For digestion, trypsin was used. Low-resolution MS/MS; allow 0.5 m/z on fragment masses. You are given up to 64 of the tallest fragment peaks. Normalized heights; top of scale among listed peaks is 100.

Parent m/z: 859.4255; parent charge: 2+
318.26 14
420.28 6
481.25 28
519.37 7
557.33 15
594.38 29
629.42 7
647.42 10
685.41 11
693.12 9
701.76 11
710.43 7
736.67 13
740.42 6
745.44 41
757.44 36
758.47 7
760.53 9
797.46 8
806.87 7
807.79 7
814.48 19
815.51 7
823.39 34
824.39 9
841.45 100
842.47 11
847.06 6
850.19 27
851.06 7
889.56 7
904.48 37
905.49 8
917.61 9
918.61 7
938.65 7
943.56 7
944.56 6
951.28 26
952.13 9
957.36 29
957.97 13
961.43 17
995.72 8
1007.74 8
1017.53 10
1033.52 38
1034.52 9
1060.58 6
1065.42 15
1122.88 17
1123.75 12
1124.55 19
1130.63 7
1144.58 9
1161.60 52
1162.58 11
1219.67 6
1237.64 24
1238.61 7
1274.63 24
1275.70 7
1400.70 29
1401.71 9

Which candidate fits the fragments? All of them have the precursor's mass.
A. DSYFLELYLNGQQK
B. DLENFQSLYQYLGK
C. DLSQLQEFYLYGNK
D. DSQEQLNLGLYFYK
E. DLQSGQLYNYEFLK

Final answer: C, DLSQLQEFYLYGNK.

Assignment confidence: 99%
Explained peaks: 318.26 is y3+; 481.25 is y4+; 557.33 is b5+; 594.38 is y5+; 685.41 is b6+; 740.42 is y6-NH3+; 745.44 is y12++; 757.44 is y6+; 758.47 is y6+ iso1; 797.46 is b7-NH3+; 814.48 is b7+; 815.51 is b7+ iso1; 904.48 is y7+; 905.49 is y7+ iso1; 943.56 is b8-H2O+; 961.43 is b8+; 1033.52 is y8+; 1034.52 is y8+ iso1; 1124.55 is b9+; 1144.58 is y9-NH3+; 1161.60 is y9+; 1162.58 is y9+ iso1; 1219.67 is b10-H2O+; 1237.64 is b10+; 1238.61 is b10+ iso1; 1274.63 is y10+; 1275.70 is y10+ iso1; 1400.70 is b11+; 1401.71 is b11+ iso1